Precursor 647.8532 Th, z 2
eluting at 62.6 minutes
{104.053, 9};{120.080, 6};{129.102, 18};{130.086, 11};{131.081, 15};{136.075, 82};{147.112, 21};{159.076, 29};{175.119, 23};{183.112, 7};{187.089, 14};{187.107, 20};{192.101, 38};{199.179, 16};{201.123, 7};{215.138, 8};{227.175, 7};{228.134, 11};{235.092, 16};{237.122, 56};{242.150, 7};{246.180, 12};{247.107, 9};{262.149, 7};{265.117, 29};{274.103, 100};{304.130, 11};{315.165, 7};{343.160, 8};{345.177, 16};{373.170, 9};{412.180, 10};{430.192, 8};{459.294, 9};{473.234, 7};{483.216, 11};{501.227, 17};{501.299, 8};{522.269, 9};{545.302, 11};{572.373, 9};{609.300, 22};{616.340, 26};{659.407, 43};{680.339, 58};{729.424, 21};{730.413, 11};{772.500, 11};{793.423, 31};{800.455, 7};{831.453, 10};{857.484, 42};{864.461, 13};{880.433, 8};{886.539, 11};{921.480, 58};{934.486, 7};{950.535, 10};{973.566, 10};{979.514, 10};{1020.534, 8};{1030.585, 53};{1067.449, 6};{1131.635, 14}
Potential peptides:
- YTGSNISLNVVK, 0.99
Mods: none
Molecular formula: C57H95N15O19
Precursor error: -0.8 ppm
Share of listed intensity explained: 34%
Bonds covered: 10 of 11
Species: Marchantia polymorpha
Peak assignments: 129.102 is y1-H2O, 130.086 is y1-NH3, 136.075 is imm Y, 147.112 is y1, 237.122 is a2, 246.180 is y2, 247.107 is b2-H2O, 265.117 is b2, 304.130 is b3-H2O, 315.165 is int SNI, 459.294 is y4, 572.373 is y5, 659.407 is y6, 772.500 is y7, 886.539 is y8, 973.566 is y9, 1030.585 is y10, 1131.635 is y11
Further peaks fit a co-eluting peptide: SADVGAIASLM[+15.9949]SR, 2+, precursor 647.33. Ions: 159.076 is b2, 175.119 is y1, 262.149 is y2, 274.103 is b3, 373.170 is b4, 430.192 is b5, 501.227 is b6, 522.269 is y4, 609.300 is y5, 680.339 is y6, 793.423 is y7, 864.461 is y8, 921.480 is y9

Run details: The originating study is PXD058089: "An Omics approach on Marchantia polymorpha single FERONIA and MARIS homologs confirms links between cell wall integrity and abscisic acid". The sample was prepared from Marchantia polymorpha. Proteins were proteolysed with trypsin. Instrument: Q Exactive Plus, HCD.